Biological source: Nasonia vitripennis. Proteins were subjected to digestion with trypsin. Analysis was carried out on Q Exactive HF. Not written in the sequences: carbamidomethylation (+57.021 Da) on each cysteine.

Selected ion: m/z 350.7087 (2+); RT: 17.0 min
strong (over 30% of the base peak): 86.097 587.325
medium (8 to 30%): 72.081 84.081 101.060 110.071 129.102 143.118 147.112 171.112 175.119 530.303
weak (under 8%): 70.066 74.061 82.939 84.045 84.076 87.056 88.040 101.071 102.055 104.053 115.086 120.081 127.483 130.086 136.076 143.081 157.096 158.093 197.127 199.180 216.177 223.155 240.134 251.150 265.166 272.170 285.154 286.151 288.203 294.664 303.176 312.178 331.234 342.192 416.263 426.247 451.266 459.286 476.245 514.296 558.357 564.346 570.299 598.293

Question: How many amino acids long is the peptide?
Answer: The peptide has 7 residues.

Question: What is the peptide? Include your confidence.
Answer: LGNIGAR
Estimated confidence: almost certain

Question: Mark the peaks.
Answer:
86.097,imm. L/I
587.325,y6
530.303,y5
175.119,y1
171.112,b2
143.118,a2
570.299,y6-NH3
303.176,y3
416.263,y4
285.154,b3
87.056,imm. N
342.192,parent-NH3^2+
286.151,y3-NH3
158.093,y1-NH3